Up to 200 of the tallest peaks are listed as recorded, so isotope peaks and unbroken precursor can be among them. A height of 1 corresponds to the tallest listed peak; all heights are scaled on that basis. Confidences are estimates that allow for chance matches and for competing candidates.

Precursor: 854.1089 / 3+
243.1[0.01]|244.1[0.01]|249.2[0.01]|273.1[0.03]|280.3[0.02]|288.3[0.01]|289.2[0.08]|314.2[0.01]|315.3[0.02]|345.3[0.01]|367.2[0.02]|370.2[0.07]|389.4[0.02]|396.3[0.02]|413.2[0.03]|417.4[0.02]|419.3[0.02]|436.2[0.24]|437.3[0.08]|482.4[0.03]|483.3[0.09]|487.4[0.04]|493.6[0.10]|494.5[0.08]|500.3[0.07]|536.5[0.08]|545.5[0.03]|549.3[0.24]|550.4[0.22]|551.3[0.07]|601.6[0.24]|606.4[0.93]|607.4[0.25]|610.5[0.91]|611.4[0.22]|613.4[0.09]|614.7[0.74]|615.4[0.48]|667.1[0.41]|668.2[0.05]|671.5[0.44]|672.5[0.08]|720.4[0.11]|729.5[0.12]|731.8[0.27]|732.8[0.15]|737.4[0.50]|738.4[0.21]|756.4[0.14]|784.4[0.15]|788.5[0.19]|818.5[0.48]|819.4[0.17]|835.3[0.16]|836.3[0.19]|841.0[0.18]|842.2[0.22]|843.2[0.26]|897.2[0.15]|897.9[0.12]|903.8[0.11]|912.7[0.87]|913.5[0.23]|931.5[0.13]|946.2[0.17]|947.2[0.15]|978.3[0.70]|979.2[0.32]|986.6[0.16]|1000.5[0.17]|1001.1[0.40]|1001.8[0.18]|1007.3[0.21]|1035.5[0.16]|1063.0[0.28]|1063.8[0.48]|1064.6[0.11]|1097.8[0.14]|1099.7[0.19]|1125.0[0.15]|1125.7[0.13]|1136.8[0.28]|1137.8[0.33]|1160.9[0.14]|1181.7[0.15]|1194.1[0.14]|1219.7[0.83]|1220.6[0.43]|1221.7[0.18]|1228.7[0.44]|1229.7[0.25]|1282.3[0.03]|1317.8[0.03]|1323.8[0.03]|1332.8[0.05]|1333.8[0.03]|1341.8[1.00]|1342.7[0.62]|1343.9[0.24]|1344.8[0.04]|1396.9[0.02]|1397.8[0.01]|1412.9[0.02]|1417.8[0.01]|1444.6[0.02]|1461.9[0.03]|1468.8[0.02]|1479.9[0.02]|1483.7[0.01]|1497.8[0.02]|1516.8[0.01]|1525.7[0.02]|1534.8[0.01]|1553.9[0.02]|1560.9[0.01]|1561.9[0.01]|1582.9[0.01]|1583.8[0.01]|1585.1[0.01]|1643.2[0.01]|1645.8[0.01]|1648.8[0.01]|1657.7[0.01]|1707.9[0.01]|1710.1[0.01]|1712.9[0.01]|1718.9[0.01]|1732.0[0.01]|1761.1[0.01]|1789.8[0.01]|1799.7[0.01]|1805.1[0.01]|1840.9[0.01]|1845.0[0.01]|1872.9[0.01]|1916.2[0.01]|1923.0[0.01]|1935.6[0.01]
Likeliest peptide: [+57.0215]-SVDQLEKEIELPSGQLMGLFNR
Confidence in the match: 25%
Also possible: SVDQLE[+57.0215]KEIELPSGQLMGLFNR - 10%; SVDQLEKE[+57.0215]IELPSGQLMGLFNR - 10%; SVDQLEK[+57.0215]EIELPSGQLMGLFNR - 10%
Too few site-determining ions to place the modification firmly.
Explained peaks, assuming the first: 289.2: y2, 436.2: y3, 549.3: y4, 606.4: y5, 737.4: y6, 1035.5: y9, 1219.7: y11, 610.5: y11^2+, 1332.8: y12, 667.1: y12^2+, 1461.9: y13, 731.8: y13^2+, 487.4: b4, 729.5: b6, 986.6: b8, 1099.7: b9, 1228.7: b10, 614.7: b10^2+, 1341.8: b11, 671.5: b11^2+, 1582.9: b14, 912.7: b16^2+, 978.3: b17^2+, 1063.0: b19^2+, 1136.8: b20^2+, 1323.8: b11-H2O, 720.4: y6-NH3 or b12^2+, 437.3: y3 isotope, 607.4: y5 isotope, 738.4: y6 isotope, 1220.6: y11 isotope, 1229.7: b10 isotope, 1333.8: y12 isotope, 1342.7: b11 isotope, 1583.8: b14 isotope

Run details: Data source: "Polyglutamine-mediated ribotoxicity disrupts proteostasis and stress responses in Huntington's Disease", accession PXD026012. The study's record names Homo sapiens and Mus musculus. Sample conditions: method: CID, ion trap MS/MS peak list (MaxQuant). Proteolysis: trypsin. Expect fragment mass errors of up to 0.5 m/z.